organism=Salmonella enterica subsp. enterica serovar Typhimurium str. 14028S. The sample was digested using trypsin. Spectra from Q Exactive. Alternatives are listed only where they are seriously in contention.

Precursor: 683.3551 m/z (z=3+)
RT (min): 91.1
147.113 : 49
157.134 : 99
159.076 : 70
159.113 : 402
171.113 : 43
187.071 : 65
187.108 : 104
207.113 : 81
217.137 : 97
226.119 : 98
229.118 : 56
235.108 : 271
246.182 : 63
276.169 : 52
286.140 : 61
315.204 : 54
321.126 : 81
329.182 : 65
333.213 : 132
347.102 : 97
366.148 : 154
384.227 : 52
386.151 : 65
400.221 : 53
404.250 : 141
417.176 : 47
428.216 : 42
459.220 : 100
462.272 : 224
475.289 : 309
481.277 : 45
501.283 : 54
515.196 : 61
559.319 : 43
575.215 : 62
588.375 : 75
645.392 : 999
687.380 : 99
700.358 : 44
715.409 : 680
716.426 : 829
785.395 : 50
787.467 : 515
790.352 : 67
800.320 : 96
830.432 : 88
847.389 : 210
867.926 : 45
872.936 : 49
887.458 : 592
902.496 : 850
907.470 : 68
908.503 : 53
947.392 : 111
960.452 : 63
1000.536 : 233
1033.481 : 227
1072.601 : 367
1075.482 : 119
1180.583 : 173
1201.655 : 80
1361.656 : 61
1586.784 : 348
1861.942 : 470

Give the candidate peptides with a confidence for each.
1. SVKFPQC[Carbamidomethyl]EGLDAAGIAASVK [0.99]

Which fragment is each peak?
147.11 y1
159.08 internal-AS
159.11 a2
171.11 internal-GL
187.07 internal-EG
187.11 b2
226.12 internal-PQ
229.12 internal-LD
246.18 y2
276.17 internal-KF
286.14 internal-GLD
315.20 b3
329.18 internal-AASV
333.21 y3
347.10 internal-C[Carbamidomethyl]EG
386.15 internal-PQC[Carbamidomethyl]
404.25 y4
462.27 b4
475.29 y5
501.28 internal-KFPQ
515.20 internal-PQC[Carbamidomethyl]E
559.32 b5
588.38 y6
645.39 y7
687.38 b6
716.43 y8
785.40 y16-NH3++
787.47 y9
902.50 y10
1033.48 b9
1072.60 y12
1201.66 y13
1361.66 y14
1586.78 y16
1861.94 y18

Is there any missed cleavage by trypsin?
1, located after K3.

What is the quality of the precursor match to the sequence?
Calculated m/z: 683.3542; error: +1.3 ppm.

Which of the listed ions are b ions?
b2, b3, b4, b5, b6 and b9.